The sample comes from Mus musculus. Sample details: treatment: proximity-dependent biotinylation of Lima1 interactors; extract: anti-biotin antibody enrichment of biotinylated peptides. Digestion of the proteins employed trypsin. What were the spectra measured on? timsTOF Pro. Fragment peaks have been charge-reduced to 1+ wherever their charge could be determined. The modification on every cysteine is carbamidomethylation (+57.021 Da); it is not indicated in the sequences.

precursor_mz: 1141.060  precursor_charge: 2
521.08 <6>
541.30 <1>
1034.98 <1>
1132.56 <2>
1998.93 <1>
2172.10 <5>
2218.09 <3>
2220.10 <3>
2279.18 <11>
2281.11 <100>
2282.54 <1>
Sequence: LVAQEYYEVLDHCSSILNK (60%); else none of these (40%)
Observed mass: 2280.105 Da
Fragment annotation: 541.30 [b5] | 1034.98 [y17++] | 1132.56 [parent-NH3++] | 2281.11 [parent]